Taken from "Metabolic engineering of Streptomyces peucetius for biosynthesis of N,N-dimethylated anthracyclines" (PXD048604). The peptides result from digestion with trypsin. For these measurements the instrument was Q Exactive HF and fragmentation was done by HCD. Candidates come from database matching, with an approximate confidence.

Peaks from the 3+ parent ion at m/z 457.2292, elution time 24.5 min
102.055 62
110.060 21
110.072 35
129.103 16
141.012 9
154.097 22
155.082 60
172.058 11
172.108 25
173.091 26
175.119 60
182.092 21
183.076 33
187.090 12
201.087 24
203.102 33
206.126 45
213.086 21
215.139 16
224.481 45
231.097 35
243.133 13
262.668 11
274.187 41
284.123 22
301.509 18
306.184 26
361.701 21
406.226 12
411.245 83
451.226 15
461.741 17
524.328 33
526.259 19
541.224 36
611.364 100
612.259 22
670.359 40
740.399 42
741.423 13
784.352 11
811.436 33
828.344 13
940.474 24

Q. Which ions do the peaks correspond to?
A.
175.12	y1 +R
274.19	y2 +V
411.25	y3 +H
206.13	y3++
524.33	y4 +L
262.67	y4++
611.36	y5 +S
306.18	y5++
740.40	y6 +E
811.44	y7 +A
406.23	y7++
940.47	y8 +E
361.70	y6-H2O++
461.74	y8-H2O++
526.26	y9-H2O++
182.09	b2-H2O
183.08	b2-NH3
284.12	b3-NH3
541.22	b5-H2O
612.26	b6-H2O
828.34	b8-H2O
172.11	a2
451.23	p-H2O+++
155.08	internal AT-H2O
173.09	internal AT
201.09	internal EA
203.10	internal TE-CO
213.09	internal TE-H2O
231.10	internal TE
102.06	Imm-E
110.07	Imm-H

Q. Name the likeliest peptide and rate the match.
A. QATEEAESLHVR
ID confidence: very strong, 99%

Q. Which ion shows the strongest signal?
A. The ion y5 gives the peak at m/z 611.364; it corresponds to the last 5 residues (SLHVR), charge 1+.

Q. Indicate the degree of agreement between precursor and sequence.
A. Compared with the calculated m/z (457.2284), the error amounts to +1.8 ppm.

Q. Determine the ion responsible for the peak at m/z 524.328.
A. The ion y4 gives the peak at m/z 524.328; it corresponds to the last 4 residues (LHVR), charge 1+.

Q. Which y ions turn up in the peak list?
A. y1, y2, y3, y4, y5, y6, y7 and y8.